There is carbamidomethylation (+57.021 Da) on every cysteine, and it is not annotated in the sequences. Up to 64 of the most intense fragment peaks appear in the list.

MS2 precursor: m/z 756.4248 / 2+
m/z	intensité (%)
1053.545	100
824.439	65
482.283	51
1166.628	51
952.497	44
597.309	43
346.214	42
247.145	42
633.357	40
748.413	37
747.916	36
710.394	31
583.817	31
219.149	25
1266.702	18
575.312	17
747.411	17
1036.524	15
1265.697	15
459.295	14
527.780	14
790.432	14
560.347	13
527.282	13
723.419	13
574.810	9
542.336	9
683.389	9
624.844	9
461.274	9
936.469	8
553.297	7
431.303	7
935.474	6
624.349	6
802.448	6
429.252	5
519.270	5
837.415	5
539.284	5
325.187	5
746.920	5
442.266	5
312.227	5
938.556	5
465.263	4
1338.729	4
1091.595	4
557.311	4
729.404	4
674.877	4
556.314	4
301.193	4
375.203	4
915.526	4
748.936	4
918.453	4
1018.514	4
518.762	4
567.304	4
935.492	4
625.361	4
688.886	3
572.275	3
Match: FVVLTQNIDGLHR
ID confidence: 0.75
Other candidates: something else, 0.25
Precursor neutral mass: 1510.835 Da
Fragment annotation: y4 at 482.283; y5 at 597.309; y6 at 710.394; y7 at 824.439; y8 at 952.497; y9 at 1053.545; y9 2+ at 527.282; y10 at 1166.628; y10 2+ at 583.817; y11 at 1265.697; y11 2+ at 633.357; b2 at 247.145; b3 at 346.214; b4 at 459.295; b5 at 560.347; b7 at 802.448; b8 at 915.526; y4-NH3 at 465.263; y8-NH3 at 935.474; y9-NH3 at 1036.524; y9-NH3 2+ at 518.762; y10-H2O 2+ at 574.810; y10-NH3 2+ at 575.312; y11-H2O 2+ at 624.349; y11-NH3 2+ at 624.844; b5-H2O at 542.336; a2 at 219.149; a4 at 431.303; parent-H2O 2+ at 747.411; parent-NH3 2+ at 747.916; internal VVL at 312.227; internal VLTQ at 442.266; y9 2+ iso1 at 527.780; parent-NH3 2+ iso1 at 748.413; y11 iso1 at 1266.702

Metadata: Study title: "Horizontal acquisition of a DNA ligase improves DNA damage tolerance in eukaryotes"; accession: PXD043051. Material from Adineta vaga was analysed. The sample: material: whole animal soluble protein extract. Peptides were produced with trypsin as the protease. Instrument used: timsTOF Pro.